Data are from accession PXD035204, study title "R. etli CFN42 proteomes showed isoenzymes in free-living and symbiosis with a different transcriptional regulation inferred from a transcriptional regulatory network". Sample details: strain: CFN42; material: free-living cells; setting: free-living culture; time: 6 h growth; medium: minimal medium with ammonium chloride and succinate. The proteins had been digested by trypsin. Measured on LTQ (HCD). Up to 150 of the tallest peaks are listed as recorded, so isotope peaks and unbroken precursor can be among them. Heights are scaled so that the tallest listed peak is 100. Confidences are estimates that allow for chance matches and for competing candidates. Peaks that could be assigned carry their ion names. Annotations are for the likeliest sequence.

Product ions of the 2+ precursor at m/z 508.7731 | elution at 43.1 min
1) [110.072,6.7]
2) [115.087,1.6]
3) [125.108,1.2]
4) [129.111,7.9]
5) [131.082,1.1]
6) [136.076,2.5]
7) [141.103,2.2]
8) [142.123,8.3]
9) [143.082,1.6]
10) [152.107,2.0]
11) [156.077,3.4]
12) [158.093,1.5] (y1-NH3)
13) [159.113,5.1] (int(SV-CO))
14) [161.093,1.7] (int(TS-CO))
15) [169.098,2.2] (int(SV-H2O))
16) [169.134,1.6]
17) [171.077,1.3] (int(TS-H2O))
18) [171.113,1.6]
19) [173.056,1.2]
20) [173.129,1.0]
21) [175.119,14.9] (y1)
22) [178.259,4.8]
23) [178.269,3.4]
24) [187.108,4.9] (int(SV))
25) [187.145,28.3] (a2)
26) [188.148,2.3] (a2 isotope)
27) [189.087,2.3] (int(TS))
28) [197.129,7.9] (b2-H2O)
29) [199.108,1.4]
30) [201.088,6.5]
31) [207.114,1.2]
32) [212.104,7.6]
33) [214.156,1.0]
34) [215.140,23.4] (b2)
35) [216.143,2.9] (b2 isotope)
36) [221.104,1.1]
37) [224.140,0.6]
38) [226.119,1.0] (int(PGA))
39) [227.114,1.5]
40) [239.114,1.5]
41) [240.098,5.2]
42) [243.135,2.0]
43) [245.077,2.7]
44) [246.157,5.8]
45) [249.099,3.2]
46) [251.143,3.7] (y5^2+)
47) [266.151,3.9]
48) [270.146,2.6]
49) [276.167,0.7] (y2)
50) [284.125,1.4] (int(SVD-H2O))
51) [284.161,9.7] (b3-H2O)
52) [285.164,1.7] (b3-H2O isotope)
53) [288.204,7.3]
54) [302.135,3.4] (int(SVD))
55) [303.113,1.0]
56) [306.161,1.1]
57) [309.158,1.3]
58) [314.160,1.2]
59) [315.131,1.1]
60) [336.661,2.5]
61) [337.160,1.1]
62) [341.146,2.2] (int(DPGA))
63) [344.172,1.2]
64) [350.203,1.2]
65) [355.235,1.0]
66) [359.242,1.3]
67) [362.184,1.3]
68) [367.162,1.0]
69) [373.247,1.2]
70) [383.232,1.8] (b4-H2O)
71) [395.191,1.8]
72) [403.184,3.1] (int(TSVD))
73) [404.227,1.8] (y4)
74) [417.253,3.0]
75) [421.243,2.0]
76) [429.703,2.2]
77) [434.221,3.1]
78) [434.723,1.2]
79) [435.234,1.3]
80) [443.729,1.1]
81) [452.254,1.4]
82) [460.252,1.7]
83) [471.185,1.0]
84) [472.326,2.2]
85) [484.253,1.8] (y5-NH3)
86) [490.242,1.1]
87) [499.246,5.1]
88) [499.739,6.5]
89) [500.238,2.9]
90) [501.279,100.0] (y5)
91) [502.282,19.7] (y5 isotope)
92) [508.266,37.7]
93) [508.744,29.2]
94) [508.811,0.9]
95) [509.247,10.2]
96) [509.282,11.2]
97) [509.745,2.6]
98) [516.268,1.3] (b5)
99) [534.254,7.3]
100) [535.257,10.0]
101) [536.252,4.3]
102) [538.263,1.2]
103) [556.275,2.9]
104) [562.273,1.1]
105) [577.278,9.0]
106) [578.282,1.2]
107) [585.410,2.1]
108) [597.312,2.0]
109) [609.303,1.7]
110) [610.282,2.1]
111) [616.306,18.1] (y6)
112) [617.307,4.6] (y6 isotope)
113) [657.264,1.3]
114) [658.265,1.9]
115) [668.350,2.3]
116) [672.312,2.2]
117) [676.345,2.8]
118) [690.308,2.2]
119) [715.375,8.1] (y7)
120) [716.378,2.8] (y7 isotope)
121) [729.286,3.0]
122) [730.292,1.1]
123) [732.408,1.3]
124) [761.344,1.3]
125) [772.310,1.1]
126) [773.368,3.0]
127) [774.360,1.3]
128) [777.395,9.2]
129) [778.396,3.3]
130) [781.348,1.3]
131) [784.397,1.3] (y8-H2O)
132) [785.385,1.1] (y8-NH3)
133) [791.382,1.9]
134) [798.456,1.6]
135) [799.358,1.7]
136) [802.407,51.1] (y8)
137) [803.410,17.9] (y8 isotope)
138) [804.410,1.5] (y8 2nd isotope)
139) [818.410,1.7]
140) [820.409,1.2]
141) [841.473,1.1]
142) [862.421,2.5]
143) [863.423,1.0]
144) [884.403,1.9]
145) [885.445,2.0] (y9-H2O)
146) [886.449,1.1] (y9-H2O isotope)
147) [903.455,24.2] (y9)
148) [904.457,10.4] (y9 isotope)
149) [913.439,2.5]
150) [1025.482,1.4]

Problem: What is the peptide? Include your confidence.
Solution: ITSVDPGATR
Probability: 99%